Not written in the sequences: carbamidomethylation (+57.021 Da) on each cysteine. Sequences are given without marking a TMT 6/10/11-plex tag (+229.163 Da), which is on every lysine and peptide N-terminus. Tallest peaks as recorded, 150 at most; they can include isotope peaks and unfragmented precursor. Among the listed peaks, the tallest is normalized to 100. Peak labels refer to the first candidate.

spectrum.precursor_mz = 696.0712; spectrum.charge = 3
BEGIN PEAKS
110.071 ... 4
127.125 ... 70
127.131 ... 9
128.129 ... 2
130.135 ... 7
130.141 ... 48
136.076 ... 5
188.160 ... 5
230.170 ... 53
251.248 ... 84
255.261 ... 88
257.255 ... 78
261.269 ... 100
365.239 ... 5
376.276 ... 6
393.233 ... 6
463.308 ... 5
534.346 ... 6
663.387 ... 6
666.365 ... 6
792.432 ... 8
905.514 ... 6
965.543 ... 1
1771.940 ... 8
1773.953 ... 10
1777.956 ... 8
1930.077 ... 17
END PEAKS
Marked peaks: 127.125 is reporter ion, 127.131 is reporter ion, 128.129 is reporter ion, 130.135 is reporter ion, 130.141 is reporter ion, 136.076 is Y immonium, 230.170 is cleaved tag, 365.239 is a1, 376.276 is y1, 393.233 is b1, 463.308 is y2, 534.346 is y3, 663.387 is y4, 666.365 is b4, 792.432 is y5, 905.514 is y6
Likeliest peptide: YTTAASKLEEASK
Probability correct: 0.90
PTMs: only the fixed ones | Formula: C84[13C]12H159N18[15N]3O29 | Calculated monoisotopic mass: 2085.1926 Da | Mass error: -0.4 ppm | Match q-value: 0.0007 | Neutral mass: 2085.192 Da | Residues whose order the peaks leave open: T2-A4, A5-K7

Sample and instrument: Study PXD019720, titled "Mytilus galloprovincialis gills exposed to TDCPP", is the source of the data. The sample under study is from Mytilus galloprovincialis. Sample conditions: run type: fraction series; material: gills; mixed conditions: control, solvent control (acetone) and TDCPP 10 µg/L at 7 and 28 days; extract: high pH reversed-phase peptide fraction; fraction: fraction 7. The digesting enzyme was trypsin. The data come from LTQ Orbitrap Elite.